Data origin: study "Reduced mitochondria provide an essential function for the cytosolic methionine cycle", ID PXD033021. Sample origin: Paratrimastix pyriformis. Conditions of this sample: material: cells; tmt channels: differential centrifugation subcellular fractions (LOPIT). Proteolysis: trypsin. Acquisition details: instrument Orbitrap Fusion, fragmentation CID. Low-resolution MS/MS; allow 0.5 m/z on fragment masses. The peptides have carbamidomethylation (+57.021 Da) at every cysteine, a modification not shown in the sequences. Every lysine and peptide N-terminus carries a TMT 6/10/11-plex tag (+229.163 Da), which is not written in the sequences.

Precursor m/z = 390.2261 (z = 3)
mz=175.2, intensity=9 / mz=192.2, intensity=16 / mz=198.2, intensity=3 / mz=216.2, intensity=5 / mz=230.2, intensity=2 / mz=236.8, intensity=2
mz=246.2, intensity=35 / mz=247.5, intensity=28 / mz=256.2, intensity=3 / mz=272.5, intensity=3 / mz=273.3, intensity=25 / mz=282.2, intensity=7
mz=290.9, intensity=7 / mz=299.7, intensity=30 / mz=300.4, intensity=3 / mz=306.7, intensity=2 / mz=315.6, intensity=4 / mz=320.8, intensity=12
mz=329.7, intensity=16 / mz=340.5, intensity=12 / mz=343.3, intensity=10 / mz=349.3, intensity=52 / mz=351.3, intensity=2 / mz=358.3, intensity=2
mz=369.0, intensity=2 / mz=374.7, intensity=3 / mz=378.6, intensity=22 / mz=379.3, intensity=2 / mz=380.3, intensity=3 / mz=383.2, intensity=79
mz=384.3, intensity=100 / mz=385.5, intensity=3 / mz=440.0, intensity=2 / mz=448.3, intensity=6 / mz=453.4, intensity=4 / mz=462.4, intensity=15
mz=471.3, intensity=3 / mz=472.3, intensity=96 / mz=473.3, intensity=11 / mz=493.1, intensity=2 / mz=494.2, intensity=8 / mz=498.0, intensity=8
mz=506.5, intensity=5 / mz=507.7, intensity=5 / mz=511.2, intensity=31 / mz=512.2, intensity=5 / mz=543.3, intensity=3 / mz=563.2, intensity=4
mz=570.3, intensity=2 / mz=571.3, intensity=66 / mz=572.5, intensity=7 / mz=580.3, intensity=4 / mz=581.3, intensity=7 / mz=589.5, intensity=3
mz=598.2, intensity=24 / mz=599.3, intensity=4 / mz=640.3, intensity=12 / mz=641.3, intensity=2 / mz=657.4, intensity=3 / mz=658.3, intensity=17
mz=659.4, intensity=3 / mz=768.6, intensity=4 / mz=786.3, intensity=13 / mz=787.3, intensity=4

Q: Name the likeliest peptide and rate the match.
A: IEVSQHAR, probability 99%

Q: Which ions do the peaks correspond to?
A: 175.2 y1, 246.2 y2, 383.2 y3, 192.2 y3++, 511.2 y4, 256.2 y4++, 598.2 y5, 299.7 y5++, 349.3 y6++, 343.3 b1, 472.3 b2, 571.3 b3, 658.3 b4, 329.7 b4++, 786.3 b5, 462.4 b6++, 498.0 b7++, 320.8 b4-H2O++, 543.3 a3, 384.3 precursor-H2O+++, 473.3 b2 M+1, 512.2 y4 M+1, 572.5 b3 M+1, 599.3 y5 M+1, 659.4 b4 M+1, 787.3 b5 M+1

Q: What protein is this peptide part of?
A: Large subunit ribosomal protein L37A (PAPYR_6528, A0ABQ9YMS9), residues 34 to 41.

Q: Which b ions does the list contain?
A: b1, b2, b3, b4, b5, b6 and b7.

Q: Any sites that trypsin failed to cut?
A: No.

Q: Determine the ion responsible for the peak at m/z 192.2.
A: The signal at m/z 192.2 is annotated y3++: the last 3 residues (HAR), charge 2+.